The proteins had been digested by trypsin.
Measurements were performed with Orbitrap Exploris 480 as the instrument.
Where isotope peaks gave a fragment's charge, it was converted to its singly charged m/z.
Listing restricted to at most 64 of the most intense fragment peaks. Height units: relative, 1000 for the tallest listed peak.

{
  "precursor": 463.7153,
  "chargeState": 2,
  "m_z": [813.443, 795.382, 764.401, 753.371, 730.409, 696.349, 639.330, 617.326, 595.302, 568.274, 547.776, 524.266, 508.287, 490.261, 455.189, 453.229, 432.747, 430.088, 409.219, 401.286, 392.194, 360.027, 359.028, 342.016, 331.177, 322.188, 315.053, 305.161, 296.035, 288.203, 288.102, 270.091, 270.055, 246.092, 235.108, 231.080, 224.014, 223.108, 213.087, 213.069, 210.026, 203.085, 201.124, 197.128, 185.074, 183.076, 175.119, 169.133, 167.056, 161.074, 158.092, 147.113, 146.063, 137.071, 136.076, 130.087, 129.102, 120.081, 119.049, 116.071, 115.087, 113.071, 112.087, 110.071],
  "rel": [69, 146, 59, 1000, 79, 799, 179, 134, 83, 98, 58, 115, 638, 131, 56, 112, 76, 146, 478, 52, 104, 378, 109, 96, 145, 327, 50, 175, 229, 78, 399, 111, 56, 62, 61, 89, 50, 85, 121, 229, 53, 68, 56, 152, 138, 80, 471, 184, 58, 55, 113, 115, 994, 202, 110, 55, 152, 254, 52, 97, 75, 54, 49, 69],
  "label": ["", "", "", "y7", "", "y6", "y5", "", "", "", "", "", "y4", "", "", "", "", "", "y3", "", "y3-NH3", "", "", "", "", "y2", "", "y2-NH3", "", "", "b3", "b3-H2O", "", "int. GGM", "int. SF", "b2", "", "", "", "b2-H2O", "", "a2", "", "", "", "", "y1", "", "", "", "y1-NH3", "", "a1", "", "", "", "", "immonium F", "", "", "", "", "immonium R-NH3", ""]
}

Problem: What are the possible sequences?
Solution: {"(+26.02)-M(+15.99)GGMVSFR": "high, 90%"}

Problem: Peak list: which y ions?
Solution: y1, y2, y3, y4, y5, y6 and y7.